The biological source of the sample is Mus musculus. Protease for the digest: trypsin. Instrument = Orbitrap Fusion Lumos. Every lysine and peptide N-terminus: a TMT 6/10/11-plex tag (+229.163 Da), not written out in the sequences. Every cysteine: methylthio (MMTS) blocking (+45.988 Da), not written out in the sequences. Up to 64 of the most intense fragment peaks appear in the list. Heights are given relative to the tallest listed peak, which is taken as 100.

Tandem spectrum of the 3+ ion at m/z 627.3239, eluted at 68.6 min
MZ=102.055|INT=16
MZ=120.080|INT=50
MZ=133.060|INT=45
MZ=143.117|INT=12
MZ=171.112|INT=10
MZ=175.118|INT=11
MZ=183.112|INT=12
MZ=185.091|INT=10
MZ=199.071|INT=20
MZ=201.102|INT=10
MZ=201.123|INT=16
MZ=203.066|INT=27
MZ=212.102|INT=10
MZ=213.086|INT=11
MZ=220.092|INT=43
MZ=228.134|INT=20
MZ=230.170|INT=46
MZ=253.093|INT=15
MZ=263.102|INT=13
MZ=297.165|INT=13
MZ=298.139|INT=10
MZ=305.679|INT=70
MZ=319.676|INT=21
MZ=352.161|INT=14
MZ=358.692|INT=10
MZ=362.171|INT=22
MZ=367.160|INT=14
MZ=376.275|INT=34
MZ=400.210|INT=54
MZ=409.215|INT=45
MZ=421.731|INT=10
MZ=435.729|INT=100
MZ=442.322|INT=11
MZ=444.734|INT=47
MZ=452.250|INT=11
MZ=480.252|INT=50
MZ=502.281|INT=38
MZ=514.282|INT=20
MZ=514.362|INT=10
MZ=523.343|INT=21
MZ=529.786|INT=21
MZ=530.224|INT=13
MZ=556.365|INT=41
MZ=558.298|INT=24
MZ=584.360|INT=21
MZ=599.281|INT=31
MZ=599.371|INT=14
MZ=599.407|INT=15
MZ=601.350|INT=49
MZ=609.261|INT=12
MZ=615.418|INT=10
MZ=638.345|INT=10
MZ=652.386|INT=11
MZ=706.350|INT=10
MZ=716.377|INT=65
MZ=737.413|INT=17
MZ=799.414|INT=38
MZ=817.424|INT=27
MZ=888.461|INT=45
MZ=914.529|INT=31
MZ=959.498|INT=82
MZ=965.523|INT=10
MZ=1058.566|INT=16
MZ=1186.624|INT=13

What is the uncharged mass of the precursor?
Taking the proton mass 1.00728 off the m/z and then multiplying by 3 gives 1878.950 Da.

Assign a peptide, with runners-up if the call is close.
{"GTGGVDTAAVGAVFDISN": "99%"}

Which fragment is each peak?
imm F at 120.080; y1 at 133.060; y2-NH3 at 203.066; y2 at 220.092; internal-AVG at 228.134; cleaved tag at 230.170; internal-VFD at 362.171; b4 at 502.281; b5 at 601.350; b6 at 716.377; b7-H2O at 799.414; b7 at 817.424; b8 at 888.461; b9 at 959.498; b10 at 1058.566; b12 at 1186.624

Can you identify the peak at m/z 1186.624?
m/z 1186.624 = b12; the first 12 residues (GTGGVDTAAVGA), charge 1+.